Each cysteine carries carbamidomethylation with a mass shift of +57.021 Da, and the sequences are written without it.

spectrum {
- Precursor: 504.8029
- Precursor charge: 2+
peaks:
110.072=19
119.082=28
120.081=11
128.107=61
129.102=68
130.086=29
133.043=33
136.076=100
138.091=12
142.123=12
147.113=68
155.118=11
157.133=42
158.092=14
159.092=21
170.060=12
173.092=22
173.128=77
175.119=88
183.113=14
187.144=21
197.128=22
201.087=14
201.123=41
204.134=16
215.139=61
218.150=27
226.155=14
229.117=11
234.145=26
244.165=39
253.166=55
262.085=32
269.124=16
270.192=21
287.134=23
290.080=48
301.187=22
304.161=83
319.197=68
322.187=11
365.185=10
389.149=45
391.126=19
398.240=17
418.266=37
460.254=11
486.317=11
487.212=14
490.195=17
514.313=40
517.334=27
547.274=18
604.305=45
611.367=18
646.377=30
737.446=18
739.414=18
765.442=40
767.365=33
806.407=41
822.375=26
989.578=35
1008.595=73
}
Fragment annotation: 120.081 is imm F, 129.102 is y1-H2O, 130.086 is y1-NH3, 147.113 is y1, 226.155 is y2-H2O, 244.165 is y2, 253.166 is b2-NH3, 270.192 is b2, 301.187 is y3, 398.240 is y4, 486.317 is a4, 514.313 is b4, 611.367 is b5, 737.446 is a7, 739.414 is y7, 765.442 is b7, 1008.595 is prec
Putative peptide: LRPFPPGPK
Reliability: 99%
Formula: C49H77N13O10
Calculated monoisotopic mass: 1007.5916 Da
Precursor error: -0.4 ppm
Cleavages seen: 6 of 8
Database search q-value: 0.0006
Residues the ladder does not order: L1-R2, P3-F4

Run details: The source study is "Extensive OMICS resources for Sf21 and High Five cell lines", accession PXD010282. Organisms in this study: Spodoptera frugiperda and Trichoplusia ni. Recorded for this sample: strain: Sf21; material: cells; extract: tryptic peptides, high pH reversed-phase prefractionated; method: MaxQuant Andromeda peak list, HCD FTMS. Peptides were produced with trypsin as the protease. Note that fragments of known charge are reported as if singly charged.